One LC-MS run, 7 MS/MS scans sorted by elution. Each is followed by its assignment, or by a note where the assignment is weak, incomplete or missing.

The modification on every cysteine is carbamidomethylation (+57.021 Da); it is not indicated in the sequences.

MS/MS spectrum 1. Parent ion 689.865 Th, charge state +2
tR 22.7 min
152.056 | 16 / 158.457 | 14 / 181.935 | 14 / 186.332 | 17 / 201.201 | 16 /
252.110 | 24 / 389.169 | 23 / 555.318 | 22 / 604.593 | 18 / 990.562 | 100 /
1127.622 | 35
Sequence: NHHPTLIVEYR
Certainty: 60%
Annotated peaks:
152.056 | 16 (?) / 158.457 | 14 (?) / 181.935 | 14 (?) / 186.332 | 17 (?) / 201.201 | 16 (?) /
252.110 | 24 (b2) / 389.169 | 23 (b3) / 555.318 | 22 (y9-H2O(2+)) / 604.593 | 18 (?) / 990.562 | 100 (y8) /
1127.622 | 35 (y9)

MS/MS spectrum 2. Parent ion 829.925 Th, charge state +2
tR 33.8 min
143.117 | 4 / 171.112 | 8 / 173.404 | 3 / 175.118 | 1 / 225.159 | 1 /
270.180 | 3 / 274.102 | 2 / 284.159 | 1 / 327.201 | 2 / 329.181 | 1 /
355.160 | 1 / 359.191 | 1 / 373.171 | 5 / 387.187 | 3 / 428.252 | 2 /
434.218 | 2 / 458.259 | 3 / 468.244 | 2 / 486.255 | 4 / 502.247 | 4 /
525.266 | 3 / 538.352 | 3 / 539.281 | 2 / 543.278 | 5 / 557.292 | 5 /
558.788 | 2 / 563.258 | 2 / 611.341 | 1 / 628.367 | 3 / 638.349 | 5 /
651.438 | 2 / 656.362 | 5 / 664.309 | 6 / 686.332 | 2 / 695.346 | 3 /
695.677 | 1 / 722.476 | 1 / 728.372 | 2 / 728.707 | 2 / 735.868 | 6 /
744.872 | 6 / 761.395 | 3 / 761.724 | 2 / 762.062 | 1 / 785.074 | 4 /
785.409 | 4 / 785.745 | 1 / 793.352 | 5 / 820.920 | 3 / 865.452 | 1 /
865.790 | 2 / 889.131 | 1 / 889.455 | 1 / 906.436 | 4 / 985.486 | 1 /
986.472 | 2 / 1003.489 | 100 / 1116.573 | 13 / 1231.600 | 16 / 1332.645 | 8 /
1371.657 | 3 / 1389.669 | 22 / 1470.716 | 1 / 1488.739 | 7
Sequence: AVVGTDLPLETEMQR
Certainty: 99%
Elemental formula: C70H119N19O25S; Bonds covered: 12 of 14
Annotated peaks:
143.117 | 4 (a2) / 171.112 | 8 (b2) / 173.404 | 3 (?) / 175.118 | 1 (y1) / 225.159 | 1 (?) /
270.180 | 3 (b3) / 274.102 | 2 (internal-GTD) / 284.159 | 1 (?) / 327.201 | 2 (b4) / 329.181 | 1 (?) /
355.160 | 1 (?) / 359.191 | 1 (?) / 373.171 | 5 (internal-VGTD) / 387.187 | 3 (internal-GTDL) / 428.252 | 2 (b5) /
434.218 | 2 (y3) / 458.259 | 3 (?) / 468.244 | 2 (?) / 486.255 | 4 (?) / 502.247 | 4 (y8(2+)) /
525.266 | 3 (b6-H2O) / 538.352 | 3 (?) / 539.281 | 2 (?) / 543.278 | 5 (b6) / 557.292 | 5 (?) /
558.788 | 2 (y9(2+)) / 563.258 | 2 (y4) / 611.341 | 1 (?) / 628.367 | 3 (a7) / 638.349 | 5 (b7-H2O) /
651.438 | 2 (?) / 656.362 | 5 (b7) / 664.309 | 6 (y5) / 686.332 | 2 (y12-H2O(2+)) / 695.346 | 3 (?) /
695.677 | 1 (?) / 722.476 | 1 (?) / 728.372 | 2 (?) / 728.707 | 2 (?) / 735.868 | 6 (y13-H2O(2+)) /
744.872 | 6 (y13(2+)) / 761.395 | 3 (?) / 761.724 | 2 (?) / 762.062 | 1 (?) / 785.074 | 4 (?) /
785.409 | 4 (y14-H2O(2+)) / 785.745 | 1 (?) / 793.352 | 5 (y6) / 820.920 | 3 (prec-H2O(2+)) / 865.452 | 1 (?) /
865.790 | 2 (?) / 889.131 | 1 (?) / 889.455 | 1 (?) / 906.436 | 4 (y7) / 985.486 | 1 (y8-H2O) /
986.472 | 2 (?) / 1003.489 | 100 (y8) / 1116.573 | 13 (y9) / 1231.600 | 16 (y10) / 1332.645 | 8 (y11) /
1371.657 | 3 (y12-H2O) / 1389.669 | 22 (y12) / 1470.716 | 1 (y13-H2O) / 1488.739 | 7 (y13)

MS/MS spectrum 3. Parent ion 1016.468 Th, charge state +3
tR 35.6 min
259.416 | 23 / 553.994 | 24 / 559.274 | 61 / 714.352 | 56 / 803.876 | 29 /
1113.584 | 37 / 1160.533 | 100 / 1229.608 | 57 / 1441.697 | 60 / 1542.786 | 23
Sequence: DETIRLDIASDPDPADYPYGEPGQEQR
Certainty: 60%
Annotated peaks:
259.416 | 23 (?) / 553.994 | 24 (?) / 559.274 | 61 (?) / 714.352 | 56 (y6) / 803.876 | 29 (y14(2+)) /
1113.584 | 37 (?) / 1160.533 | 100 (y10) / 1229.608 | 57 (b11) / 1441.697 | 60 (b13) / 1542.786 | 23 (?)

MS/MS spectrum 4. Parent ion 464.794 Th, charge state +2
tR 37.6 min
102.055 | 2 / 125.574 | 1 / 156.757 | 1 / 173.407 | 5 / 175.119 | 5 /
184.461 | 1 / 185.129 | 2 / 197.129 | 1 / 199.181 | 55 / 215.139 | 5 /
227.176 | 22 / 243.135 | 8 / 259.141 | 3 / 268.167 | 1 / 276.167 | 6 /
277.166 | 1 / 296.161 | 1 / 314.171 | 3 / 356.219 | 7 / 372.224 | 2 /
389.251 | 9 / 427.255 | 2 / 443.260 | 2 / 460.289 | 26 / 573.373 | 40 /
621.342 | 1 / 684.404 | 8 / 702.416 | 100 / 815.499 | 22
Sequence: LLELALTR
Certainty: 99%
Elemental formula: C42H77N11O12; Bonds covered: 7 of 7
Annotated peaks:
102.055 | 2 (imm E) / 125.574 | 1 (?) / 156.757 | 1 (?) / 173.407 | 5 (?) / 175.119 | 5 (y1) /
184.461 | 1 (?) / 185.129 | 2 (internal-LA) / 197.129 | 1 (internal-LT-H2O) / 199.181 | 55 (a2) / 215.139 | 5 (internal-LT) /
227.176 | 22 (b2) / 243.135 | 8 (internal-LE) / 259.141 | 3 (y2-NH3) / 268.167 | 1 (?) / 276.167 | 6 (y2) /
277.166 | 1 (?) / 296.161 | 1 (internal-ELA-H2O) / 314.171 | 3 (internal-ELA) / 356.219 | 7 (b3) / 372.224 | 2 (y3-NH3) /
389.251 | 9 (y3) / 427.255 | 2 (internal-LELA) / 443.260 | 2 (y4-NH3) / 460.289 | 26 (y4) / 573.373 | 40 (y5) /
621.342 | 1 (?) / 684.404 | 8 (y6-H2O) / 702.416 | 100 (y6) / 815.499 | 22 (y7)

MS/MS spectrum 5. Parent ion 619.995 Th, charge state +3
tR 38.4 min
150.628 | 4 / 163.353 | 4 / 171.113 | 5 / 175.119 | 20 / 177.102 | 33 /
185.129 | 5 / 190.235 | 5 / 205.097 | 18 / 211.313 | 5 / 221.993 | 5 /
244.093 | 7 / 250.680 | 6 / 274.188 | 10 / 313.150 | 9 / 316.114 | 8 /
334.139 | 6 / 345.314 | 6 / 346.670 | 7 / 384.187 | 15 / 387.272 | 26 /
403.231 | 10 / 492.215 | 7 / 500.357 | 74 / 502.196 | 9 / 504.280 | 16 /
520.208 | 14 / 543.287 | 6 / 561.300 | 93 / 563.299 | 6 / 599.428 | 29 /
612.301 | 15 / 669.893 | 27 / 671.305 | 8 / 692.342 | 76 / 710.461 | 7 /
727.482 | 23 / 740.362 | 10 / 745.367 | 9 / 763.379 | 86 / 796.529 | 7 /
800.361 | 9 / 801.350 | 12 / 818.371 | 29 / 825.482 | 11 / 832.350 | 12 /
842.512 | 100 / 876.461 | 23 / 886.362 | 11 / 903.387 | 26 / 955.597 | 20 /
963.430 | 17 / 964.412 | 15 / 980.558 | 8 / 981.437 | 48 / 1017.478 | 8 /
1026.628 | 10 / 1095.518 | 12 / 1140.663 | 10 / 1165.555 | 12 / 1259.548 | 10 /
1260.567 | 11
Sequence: GFEGEPTNAIDQVILVR
Certainty: 99%
Elemental formula: C82H132N22O27; Bonds covered: 13 of 16
Annotated peaks:
150.628 | 4 (?) / 163.353 | 4 (?) / 171.113 | 5 (?) / 175.119 | 20 (y1) / 177.102 | 33 (a2) /
185.129 | 5 (internal-AI) / 190.235 | 5 (?) / 205.097 | 18 (b2) / 211.313 | 5 (?) / 221.993 | 5 (?) /
244.093 | 7 (internal-DQ) / 250.680 | 6 (y4(2+)) / 274.188 | 10 (y2) / 313.150 | 9 (internal-PTN) / 316.114 | 8 (internal-EGE) /
334.139 | 6 (b3) / 345.314 | 6 (?) / 346.670 | 7 (?) / 384.187 | 15 (internal-PTNA) / 387.272 | 26 (y3) /
403.231 | 10 (?) / 492.215 | 7 (?) / 500.357 | 74 (y4) / 502.196 | 9 (b5-H2O) / 504.280 | 16 (?) /
520.208 | 14 (b5) / 543.287 | 6 (?) / 561.300 | 93 (?) / 563.299 | 6 (?) / 599.428 | 29 (y5) /
612.301 | 15 (internal-PTNAID) / 669.893 | 27 (y12(2+)) / 671.305 | 8 (?) / 692.342 | 76 (?) / 710.461 | 7 (y6-NH3) /
727.482 | 23 (y6) / 740.362 | 10 (?) / 745.367 | 9 (?) / 763.379 | 86 (?) / 796.529 | 7 (?) /
800.361 | 9 (?) / 801.350 | 12 (?) / 818.371 | 29 (?) / 825.482 | 11 (y7-NH3) / 832.350 | 12 (b8) /
842.512 | 100 (y7) / 876.461 | 23 (?) / 886.362 | 11 (b9-NH3) / 903.387 | 26 (b9) / 955.597 | 20 (y8) /
963.430 | 17 (?) / 964.412 | 15 (?) / 980.558 | 8 (?) / 981.437 | 48 (?) / 1017.478 | 8 (?) /
1026.628 | 10 (y9) / 1095.518 | 12 (?) / 1140.663 | 10 (y10) / 1165.555 | 12 (?) / 1259.548 | 10 (b12) /
1260.567 | 11 (?)
Apparently also in the isolation window: IGEEGQGFYIAMGTLDR, charge 3, m/z 619.63; its peaks: 171.113 [b2], 403.231 [y3], 504.280 [y4], 561.300 [y5], 671.305 [b7], 692.342 [y6], 763.379 [y7], 818.371 [b8], 876.461 [y8], 981.437 [b9], 1165.555 [b11]

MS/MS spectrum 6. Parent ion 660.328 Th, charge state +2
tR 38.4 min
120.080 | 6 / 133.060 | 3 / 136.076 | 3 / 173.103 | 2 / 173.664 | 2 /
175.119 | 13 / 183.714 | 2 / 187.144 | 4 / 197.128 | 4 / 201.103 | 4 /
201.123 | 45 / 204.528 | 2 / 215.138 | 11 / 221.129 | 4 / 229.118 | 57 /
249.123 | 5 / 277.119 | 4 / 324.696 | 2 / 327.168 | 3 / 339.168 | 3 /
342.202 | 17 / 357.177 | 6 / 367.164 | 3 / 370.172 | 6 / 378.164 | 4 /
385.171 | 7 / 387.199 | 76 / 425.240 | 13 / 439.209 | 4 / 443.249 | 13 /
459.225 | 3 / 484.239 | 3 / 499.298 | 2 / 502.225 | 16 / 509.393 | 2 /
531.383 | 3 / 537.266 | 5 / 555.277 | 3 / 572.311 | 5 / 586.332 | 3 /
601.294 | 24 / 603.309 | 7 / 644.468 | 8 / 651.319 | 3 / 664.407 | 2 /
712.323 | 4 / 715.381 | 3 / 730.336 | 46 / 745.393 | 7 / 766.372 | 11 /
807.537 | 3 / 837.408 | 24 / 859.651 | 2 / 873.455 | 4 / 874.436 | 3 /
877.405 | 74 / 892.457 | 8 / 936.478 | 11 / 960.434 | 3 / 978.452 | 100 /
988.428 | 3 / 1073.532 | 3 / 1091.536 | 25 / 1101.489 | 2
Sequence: DLLTFEVDPDR
Certainty: 99%
Elemental formula: C58H90N14O21; Bonds covered: 8 of 10
Annotated peaks:
120.080 | 6 (imm F) / 133.060 | 3 (?) / 136.076 | 3 (?) / 173.103 | 2 (?) / 173.664 | 2 (?) /
175.119 | 13 (y1) / 183.714 | 2 (?) / 187.144 | 4 (internal-LT-CO) / 197.128 | 4 (internal-LT-H2O) / 201.103 | 4 (?) /
201.123 | 45 (a2) / 204.528 | 2 (?) / 215.138 | 11 (internal-LT) / 221.129 | 4 (internal-TF-CO) / 229.118 | 57 (b2) /
249.123 | 5 (internal-TF) / 277.119 | 4 (internal-FE) / 324.696 | 2 (?) / 327.168 | 3 (?) / 339.168 | 3 (?) /
342.202 | 17 (b3) / 357.177 | 6 (?) / 367.164 | 3 (?) / 370.172 | 6 (y3-NH3) / 378.164 | 4 (internal-TFE) /
385.171 | 7 (?) / 387.199 | 76 (y3) / 425.240 | 13 (b4-H2O) / 439.209 | 4 (y7(2+)) / 443.249 | 13 (b4) /
459.225 | 3 (?) / 484.239 | 3 (?) / 499.298 | 2 (?) / 502.225 | 16 (y4) / 509.393 | 2 (?) /
531.383 | 3 (?) / 537.266 | 5 (y9-H2O(2+)) / 555.277 | 3 (?) / 572.311 | 5 (b5-H2O) / 586.332 | 3 (?) /
601.294 | 24 (y5) / 603.309 | 7 (?) / 644.468 | 8 (?) / 651.319 | 3 (prec-H2O(2+)) / 664.407 | 2 (?) /
712.323 | 4 (y6-H2O) / 715.381 | 3 (?) / 730.336 | 46 (y6) / 745.393 | 7 (?) / 766.372 | 11 (?) /
807.537 | 3 (?) / 837.408 | 24 (?) / 859.651 | 2 (?) / 873.455 | 4 (?) / 874.436 | 3 (?) /
877.405 | 74 (y7) / 892.457 | 8 (?) / 936.478 | 11 (?) / 960.434 | 3 (y8-H2O) / 978.452 | 100 (y8) /
988.428 | 3 (?) / 1073.532 | 3 (y9-H2O) / 1091.536 | 25 (y9) / 1101.489 | 2 (?)

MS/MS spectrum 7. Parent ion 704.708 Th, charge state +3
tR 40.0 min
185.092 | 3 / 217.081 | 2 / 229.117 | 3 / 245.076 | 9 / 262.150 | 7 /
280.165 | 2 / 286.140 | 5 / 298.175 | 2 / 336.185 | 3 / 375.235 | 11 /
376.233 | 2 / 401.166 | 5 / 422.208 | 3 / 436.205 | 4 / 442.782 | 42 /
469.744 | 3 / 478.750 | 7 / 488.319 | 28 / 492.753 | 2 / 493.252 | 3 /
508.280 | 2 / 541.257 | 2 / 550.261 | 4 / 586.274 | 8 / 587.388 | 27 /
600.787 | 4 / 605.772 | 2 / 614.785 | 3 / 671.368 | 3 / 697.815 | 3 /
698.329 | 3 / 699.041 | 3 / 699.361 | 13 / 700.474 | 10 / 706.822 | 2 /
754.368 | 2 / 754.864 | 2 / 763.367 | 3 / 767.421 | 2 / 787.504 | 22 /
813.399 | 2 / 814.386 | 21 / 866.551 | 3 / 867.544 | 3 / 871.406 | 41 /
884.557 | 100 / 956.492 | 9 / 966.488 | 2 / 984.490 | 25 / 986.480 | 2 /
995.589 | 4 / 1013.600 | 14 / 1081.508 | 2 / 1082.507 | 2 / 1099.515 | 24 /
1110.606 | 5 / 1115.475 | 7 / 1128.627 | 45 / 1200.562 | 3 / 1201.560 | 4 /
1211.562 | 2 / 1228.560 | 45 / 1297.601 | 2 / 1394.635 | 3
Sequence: GREGWLDGIDEPSLVILSR
Certainty: 99%
Elemental formula: C93H150N26O30; Bonds covered: 13 of 18
Annotated peaks:
185.092 | 3 (internal-PS) / 217.081 | 2 (internal-DE-CO) / 229.117 | 3 (internal-LD) / 245.076 | 9 (internal-DE) / 262.150 | 7 (y2) /
280.165 | 2 (internal-PSL-H2O) / 286.140 | 5 (internal-LDG) / 298.175 | 2 (internal-PSL) / 336.185 | 3 (?) / 375.235 | 11 (y3) /
376.233 | 2 (?) / 401.166 | 5 (internal-DGID) / 422.208 | 3 (?) / 436.205 | 4 (b8(2+)) / 442.782 | 42 (y8(2+)) /
469.744 | 3 (?) / 478.750 | 7 (?) / 488.319 | 28 (y4) / 492.753 | 2 (b9(2+)) / 493.252 | 3 (?) /
508.280 | 2 (?) / 541.257 | 2 (b10-H2O(2+)) / 550.261 | 4 (b10(2+)) / 586.274 | 8 (b5) / 587.388 | 27 (y5) /
600.787 | 4 (?) / 605.772 | 2 (b11-H2O(2+)) / 614.785 | 3 (b11(2+)) / 671.368 | 3 (?) / 697.815 | 3 (b13-H2O(2+)) /
698.329 | 3 (?) / 699.041 | 3 (?) / 699.361 | 13 (b6) / 700.474 | 10 (y6) / 706.822 | 2 (b13(2+)) /
754.368 | 2 (b14-H2O(2+)) / 754.864 | 2 (b14-H2O(2+) isotope) / 763.367 | 3 (b14(2+)) / 767.421 | 2 (?) / 787.504 | 22 (y7) /
813.399 | 2 (?) / 814.386 | 21 (b7) / 866.551 | 3 (y8-H2O) / 867.544 | 3 (?) / 871.406 | 41 (b8) /
884.557 | 100 (y8) / 956.492 | 9 (a9) / 966.488 | 2 (b9-H2O) / 984.490 | 25 (b9) / 986.480 | 2 (?) /
995.589 | 4 (y9-H2O) / 1013.600 | 14 (y9) / 1081.508 | 2 (b10-H2O) / 1082.507 | 2 (b10-H2O isotope) / 1099.515 | 24 (b10) /
1110.606 | 5 (y10-H2O) / 1115.475 | 7 (?) / 1128.627 | 45 (y10) / 1200.562 | 3 (a11) / 1201.560 | 4 (a11 isotope) /
1211.562 | 2 (?) / 1228.560 | 45 (b11) / 1297.601 | 2 (?) / 1394.635 | 3 (b13-H2O)

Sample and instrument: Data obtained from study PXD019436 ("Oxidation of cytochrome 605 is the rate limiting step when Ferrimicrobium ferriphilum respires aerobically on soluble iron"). Organism(s): Ferrimicrobium acidiphilum DSM 19497. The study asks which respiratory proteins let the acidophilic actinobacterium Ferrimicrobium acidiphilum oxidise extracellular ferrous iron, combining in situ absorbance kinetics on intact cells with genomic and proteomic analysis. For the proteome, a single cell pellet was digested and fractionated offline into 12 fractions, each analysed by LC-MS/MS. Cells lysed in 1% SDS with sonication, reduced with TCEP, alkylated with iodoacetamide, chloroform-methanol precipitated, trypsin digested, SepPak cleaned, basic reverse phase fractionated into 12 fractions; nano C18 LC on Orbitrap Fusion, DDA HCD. The sample: strain: DSM 19497; material: cells. Protease used: trypsin. Which instrument and fragmentation? Orbitrap Fusion and HCD.